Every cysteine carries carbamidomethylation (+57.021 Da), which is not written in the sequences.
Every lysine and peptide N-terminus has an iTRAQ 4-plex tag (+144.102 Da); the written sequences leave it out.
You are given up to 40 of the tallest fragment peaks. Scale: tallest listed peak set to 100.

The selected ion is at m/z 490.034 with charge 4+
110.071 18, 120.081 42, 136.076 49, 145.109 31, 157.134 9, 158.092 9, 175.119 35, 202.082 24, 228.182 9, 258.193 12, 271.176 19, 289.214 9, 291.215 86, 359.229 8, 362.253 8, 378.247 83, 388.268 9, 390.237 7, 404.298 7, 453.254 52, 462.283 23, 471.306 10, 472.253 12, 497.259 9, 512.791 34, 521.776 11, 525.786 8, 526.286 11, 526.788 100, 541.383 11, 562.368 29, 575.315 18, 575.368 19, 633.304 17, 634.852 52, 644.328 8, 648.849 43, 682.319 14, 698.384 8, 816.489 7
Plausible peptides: {"LEMDKFPFVALSK": "high"}
Modified residues: only the fixed ones | Chemical formula: C84[13C]9H149N18[15N]3O22S | Theoretical neutral mass: 1956.1120 Da | Share of listed intensity explained: 54% | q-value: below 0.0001 | Measured neutral mass: 1956.107 Da | Residues the ladder does not order: E2-D4, A10-L11
Matched peaks: 291.215 -> y(1) +K, 378.247 -> y(2) +S, 562.368 -> y(4) +AL, 258.193 -> b(1) +L, 633.304 -> b(4) +EMD, 453.254 -> b(5)^2+ +K, 526.788 -> b(6)^2+ +F, 575.315 -> b(7)^2+ +P, 648.849 -> b(8)^2+ +F, 698.384 -> b(9)^2+ +V, 120.081 -> imm. F, 145.109 -> tag ion

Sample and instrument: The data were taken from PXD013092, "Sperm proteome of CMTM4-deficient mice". Sample source (organism): Mus musculus. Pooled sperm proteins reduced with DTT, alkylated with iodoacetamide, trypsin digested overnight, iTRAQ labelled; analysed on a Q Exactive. Experimental condition: material: sperm; itraq mix: Cmtm4 knockout and wild type. The protease used was trypsin. Spectrometer: Q Exactive.